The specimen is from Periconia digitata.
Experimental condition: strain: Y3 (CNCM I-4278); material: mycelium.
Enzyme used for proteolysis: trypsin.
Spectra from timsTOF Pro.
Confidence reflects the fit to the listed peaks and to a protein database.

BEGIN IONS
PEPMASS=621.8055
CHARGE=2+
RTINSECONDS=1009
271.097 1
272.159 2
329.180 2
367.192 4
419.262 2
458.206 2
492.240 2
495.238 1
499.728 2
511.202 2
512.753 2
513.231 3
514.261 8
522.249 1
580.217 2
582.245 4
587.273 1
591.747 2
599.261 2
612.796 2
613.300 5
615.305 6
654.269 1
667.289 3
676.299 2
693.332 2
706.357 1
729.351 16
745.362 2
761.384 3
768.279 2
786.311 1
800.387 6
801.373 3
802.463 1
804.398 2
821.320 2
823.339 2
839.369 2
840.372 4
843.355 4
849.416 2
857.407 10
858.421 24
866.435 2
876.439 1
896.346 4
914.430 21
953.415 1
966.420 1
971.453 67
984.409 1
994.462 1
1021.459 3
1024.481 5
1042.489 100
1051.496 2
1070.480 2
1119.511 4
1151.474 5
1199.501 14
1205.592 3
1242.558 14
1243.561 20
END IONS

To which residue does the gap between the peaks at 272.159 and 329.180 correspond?
The peaks are 57.021 apart, matching glycine (G) with residue mass 57.021.

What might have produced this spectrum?
SIAGGGANTFYGK
Est. probability: 99%

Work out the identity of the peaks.
272.159 = b3, 329.180 = b4, 367.192 = y3, 513.231 = y11-NH3^2, 514.261 = b7, 612.796 = parent-H2O^2, 613.300 = parent-NH3^2, 615.305 = y5, 729.351 = b9, 800.387 = y7, 840.372 = y8-NH3, 857.407 = y8, 914.430 = y9, 971.453 = y10, 1021.459 = b11-H2O, 1024.481 = y11-H2O, 1042.489 = y11

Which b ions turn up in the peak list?
b3, b4, b7 and b9.

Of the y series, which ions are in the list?
y3, y5, y7, y8, y9, y10 and y11.

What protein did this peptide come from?
methylmalonate-semialdehyde dehydrogenase (CoA acylating) (PDIGIT_LOCUS5205, A0A9W4UC23), residues 523 to 535.